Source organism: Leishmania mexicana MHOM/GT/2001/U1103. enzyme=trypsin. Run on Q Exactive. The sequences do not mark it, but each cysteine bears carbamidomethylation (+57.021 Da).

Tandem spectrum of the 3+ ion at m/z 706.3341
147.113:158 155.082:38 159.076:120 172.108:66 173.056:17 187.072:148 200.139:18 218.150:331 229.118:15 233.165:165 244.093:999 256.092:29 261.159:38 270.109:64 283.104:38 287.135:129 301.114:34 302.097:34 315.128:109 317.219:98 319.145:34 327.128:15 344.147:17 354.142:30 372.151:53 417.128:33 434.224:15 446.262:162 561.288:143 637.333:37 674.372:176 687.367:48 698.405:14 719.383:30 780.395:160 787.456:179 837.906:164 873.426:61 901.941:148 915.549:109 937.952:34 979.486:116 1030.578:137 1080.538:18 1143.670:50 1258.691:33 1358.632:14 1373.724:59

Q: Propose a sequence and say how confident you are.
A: {"AGDAGADGEDDLDKLLDEVAK": "99%"}

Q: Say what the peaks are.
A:
- 147.113: y1
- 218.150: y2
- 317.219: y3
- 446.262: y4
- 561.288: y5
- 674.372: y6
- 787.456: y7
- 915.549: y8
- 1030.578: y9
- 1143.670: y10
- 1258.691: y11
- 1373.724: y12
- 687.367: y12^2
- 780.395: y14^2
- 837.906: y15^2
- 873.426: y16^2
- 901.941: y17^2
- 244.093: b3
- 315.128: b4
- 372.151: b5
- 200.139: y2-18
- 354.142: b5-18
- 287.135: a4
- 159.076: DA-28 internal
- 173.056: GD internal
- 187.072: DA internal
- 229.118: DL internal
- 301.114: GDAG internal
- 302.097: DGE internal
- 344.147: DDL internal
- 417.128: DGED internal

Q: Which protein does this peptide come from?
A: CS domain-containing protein (LMXM_28_2170, E9B038), residues 154 to 174.

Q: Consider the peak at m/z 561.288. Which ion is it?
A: The signal at m/z 561.288 corresponds to y5, namely the last 5 residues (DEVAK), charge 1+.